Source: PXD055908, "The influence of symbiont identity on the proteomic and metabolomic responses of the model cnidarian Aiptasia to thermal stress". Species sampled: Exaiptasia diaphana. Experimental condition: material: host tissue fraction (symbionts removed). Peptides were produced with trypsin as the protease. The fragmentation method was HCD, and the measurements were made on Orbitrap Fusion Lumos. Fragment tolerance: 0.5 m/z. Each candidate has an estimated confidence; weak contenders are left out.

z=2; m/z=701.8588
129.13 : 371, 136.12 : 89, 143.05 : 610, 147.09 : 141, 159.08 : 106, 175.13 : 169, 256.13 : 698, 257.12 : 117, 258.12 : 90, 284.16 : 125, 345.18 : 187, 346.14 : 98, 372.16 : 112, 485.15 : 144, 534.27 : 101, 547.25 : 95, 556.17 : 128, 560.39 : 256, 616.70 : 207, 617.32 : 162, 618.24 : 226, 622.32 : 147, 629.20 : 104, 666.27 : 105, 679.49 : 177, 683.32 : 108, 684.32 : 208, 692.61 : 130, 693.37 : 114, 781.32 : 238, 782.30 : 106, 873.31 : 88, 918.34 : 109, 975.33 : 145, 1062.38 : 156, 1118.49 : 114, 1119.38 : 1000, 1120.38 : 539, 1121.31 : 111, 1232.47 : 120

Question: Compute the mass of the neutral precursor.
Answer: Subtract 1.00728 from the m/z and multiply the result by 2: 1401.703 Da.

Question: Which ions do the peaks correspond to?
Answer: 175.13 = y1, 345.18 = y3, 547.25 = y5, 618.24 = y6, 781.32 = y7, 918.34 = y8, 975.33 = y9, 1062.38 = y10, 1119.38 = y11, 560.39 = y11(2+), 1232.47 = y12, 616.70 = y12(2+), 284.16 = b2, 485.15 = b5, 622.32 = b6, 143.05 = a1, 256.13 = a2, 692.61 = precursor-H2O(2+), 136.12 = imm Y, 782.30 = y7+i, 1120.38 = y11+i

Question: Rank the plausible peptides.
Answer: [Carbamidomethyl]-LIGSGHYASDAVR - 0.85